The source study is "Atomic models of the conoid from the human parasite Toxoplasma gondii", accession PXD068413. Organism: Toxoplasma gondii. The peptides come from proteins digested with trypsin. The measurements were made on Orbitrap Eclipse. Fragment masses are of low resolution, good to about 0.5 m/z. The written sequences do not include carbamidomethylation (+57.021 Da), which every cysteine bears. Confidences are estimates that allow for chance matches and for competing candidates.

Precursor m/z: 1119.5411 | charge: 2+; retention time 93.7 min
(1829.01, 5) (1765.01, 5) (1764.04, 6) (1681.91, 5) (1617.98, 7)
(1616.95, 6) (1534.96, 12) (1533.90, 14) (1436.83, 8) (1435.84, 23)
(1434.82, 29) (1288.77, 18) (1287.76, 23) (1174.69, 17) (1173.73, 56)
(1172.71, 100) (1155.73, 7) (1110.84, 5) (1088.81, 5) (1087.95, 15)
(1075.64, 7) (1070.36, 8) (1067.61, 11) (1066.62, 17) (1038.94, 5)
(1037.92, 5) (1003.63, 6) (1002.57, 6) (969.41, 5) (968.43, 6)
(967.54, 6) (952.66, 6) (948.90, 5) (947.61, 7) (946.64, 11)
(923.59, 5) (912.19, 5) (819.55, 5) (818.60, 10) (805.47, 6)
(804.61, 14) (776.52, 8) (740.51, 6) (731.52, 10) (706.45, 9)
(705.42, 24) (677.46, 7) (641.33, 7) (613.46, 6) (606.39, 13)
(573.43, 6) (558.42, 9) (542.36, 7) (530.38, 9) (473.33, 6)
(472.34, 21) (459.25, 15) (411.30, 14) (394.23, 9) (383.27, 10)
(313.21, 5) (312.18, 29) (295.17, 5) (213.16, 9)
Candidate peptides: {"VPDVFM(ox)VFDPEQSGTTPLSR": "high, 99%"}
Modifications: oxidation on M6
Explained intensity: 72%
Bonds covered: 14 of 19
Protein: Uncharacterized protein (TGME49_214880, S8GDJ8)
Species: Toxoplasma gondii
Stretches of unproven order: P2-D3, G14-T15, P17-R20
Labelled peaks: 472.34 -> y4, 573.43 -> y5, 731.52 -> y7, 818.60 -> y8, 946.64 -> y9, 1075.64 -> y10, 1172.71 -> y11, 1287.76 -> y12, 1434.82 -> y13, 1533.90 -> y14, 1070.36 -> y19++, 312.18 -> b3, 411.30 -> b4, 558.42 -> b5, 705.42 -> b6, 804.61 -> b7, 1066.62 -> b9, 1155.73 -> y11-NH3, 383.27 -> a4, 530.38 -> a5, 677.46 -> a6, 776.52 -> a7, 923.59 -> a8, 1110.84 -> prec-H2O++, 473.33 -> y4 13C, 706.45 -> b6 13C, 805.47 -> b7 13C, 819.55 -> y8 13C, 947.61 -> y9 13C, 1067.61 -> b9 13C, 1173.73 -> y11 13C, 1288.77 -> y12 13C, 1435.84 -> y13 13C, 1534.96 -> y14 13C